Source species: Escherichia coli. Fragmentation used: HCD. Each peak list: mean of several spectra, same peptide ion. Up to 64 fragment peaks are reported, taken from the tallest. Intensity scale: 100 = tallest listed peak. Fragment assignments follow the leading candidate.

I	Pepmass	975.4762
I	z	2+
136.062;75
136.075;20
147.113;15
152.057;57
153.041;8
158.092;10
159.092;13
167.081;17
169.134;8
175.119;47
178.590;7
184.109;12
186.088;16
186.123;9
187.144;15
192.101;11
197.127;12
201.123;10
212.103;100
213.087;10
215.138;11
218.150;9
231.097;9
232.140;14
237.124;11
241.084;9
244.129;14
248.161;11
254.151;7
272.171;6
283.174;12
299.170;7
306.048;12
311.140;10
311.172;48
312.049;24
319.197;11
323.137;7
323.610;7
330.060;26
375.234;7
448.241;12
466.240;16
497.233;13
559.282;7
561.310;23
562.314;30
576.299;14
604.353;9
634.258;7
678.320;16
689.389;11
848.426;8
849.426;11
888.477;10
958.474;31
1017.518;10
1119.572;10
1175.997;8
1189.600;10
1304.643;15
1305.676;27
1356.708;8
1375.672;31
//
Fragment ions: {"immonium Y": 136.075, "y1": 147.113, "a2": 237.124, "y2": 248.161, "y3": 319.197, "y4": 448.241, "y5": 576.299, "y6": 689.389, "y8": 888.477, "y9": 1017.518, "y11": 1189.600, "y12": 1304.643, "y13": 1375.672}
Best candidate: YTPNVADATEAQIQQ(deam)ATK - strong, 95%
Modifications: deamidation on Q15 | Monoisotopic mass: 1948.9378 Da | Explained intensity: 17% | Bonds covered: 11 of 17 | Protein: Cytochrome bd-I ubiquinol oxidase subunit 1 (cydA, P0ABJ9) | Residues: 360-377 | Order taken from the database: Y1-V5, A8-T9, A11-Q12